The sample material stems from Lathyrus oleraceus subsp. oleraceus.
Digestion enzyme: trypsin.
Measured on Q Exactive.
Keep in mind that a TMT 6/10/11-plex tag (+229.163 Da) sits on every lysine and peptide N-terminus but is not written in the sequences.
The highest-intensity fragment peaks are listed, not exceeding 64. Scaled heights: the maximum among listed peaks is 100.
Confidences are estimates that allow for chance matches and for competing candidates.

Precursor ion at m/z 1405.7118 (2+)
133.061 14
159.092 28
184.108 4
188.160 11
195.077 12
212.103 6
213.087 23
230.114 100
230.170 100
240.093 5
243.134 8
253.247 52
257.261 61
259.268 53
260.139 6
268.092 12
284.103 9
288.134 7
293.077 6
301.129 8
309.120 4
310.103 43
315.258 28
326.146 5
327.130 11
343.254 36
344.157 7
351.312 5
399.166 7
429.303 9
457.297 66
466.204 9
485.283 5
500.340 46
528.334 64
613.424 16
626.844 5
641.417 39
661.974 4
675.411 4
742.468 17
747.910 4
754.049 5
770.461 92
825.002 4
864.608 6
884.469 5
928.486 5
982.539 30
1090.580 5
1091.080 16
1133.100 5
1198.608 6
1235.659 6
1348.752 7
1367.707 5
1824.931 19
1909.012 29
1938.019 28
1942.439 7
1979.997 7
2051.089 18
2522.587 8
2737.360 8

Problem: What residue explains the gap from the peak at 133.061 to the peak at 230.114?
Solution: Gap 97.053: proline (P), residue mass 97.053.

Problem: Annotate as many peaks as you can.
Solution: {"y1": 133.061, "y2": 230.114, "y3": 344.157, "b1": 343.254, "b2": 457.297, "b3": 528.334, "b4": 641.417, "b5": 770.461, "b7": 982.539, "b11^2+": 747.910, "b15": 1824.931, "b16": 1938.019, "b17": 2051.089, "b18^2+": 1090.580, "y2-H2O": 212.103, "y2-NH3": 213.087, "y3-H2O": 326.146, "y3-NH3": 327.130, "b9-NH3": 1235.659, "b10-NH3": 1348.752, "a1": 315.258, "a2": 429.303, "a3": 500.340, "a4": 613.424, "a5": 742.468, "internal-LE": 243.134, "internal-TW-CO": 260.139, "internal-TW": 288.134, "internal-WN": 301.129, "immonium W": 159.092, "intact tag": 230.170}

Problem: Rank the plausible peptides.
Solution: LNALEPDNRIESEGGLIETWNPN
Posterior probability: 99%

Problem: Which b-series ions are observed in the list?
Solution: b1, b2, b3, b4, b5, b7, b11, b15, b16, b17 and b18.